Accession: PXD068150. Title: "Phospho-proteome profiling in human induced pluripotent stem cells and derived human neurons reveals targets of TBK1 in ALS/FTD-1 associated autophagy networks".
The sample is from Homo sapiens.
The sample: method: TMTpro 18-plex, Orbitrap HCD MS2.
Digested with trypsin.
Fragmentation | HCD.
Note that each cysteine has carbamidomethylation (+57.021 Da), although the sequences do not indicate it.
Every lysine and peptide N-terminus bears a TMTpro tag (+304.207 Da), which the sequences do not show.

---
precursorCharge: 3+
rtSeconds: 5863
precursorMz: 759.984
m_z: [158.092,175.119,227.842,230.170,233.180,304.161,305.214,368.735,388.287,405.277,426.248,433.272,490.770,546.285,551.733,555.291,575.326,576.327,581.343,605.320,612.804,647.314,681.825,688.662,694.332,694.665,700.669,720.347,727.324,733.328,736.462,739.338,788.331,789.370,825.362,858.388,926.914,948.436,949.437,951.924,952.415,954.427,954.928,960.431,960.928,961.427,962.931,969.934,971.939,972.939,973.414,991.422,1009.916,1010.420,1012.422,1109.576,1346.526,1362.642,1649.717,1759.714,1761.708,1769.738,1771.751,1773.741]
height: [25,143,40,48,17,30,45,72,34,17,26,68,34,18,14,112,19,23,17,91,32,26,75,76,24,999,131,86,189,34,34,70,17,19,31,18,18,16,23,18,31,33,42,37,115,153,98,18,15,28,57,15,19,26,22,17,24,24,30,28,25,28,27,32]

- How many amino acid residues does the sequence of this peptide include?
  13 residues.

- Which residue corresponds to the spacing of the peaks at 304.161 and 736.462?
  Peak-to-peak difference 432.301; matches lysine (K) with a TMTpro tag, residue mass 432.302.

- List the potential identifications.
  QGDDS[+79.9663]S[+79.9663]DEEDKER
Conf.: 99%

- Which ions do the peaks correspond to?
    727.32 precursor-H3PO4^3
  175.12 y1
  555.29 y6^2
  605.32 b3
  720.35 b4
  368.74 y3^2
  433.27 b1
  305.21 whole tag
  736.46 y3
  490.77 y5^2
  612.80 y7^2
  304.16 y2
  647.31 y8-H3PO4^2
  426.25 y4^2
  158.09 y1-NH3
  789.37 b5-H3PO4
  546.29 y6-H2O^2
  1109.58 y6
  788.33 y10-H3PO4^2
  405.28 a1

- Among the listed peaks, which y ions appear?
  y1, y2, y3, y4, y5, y6 and y7.

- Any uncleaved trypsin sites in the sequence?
  1 skipped, after K11.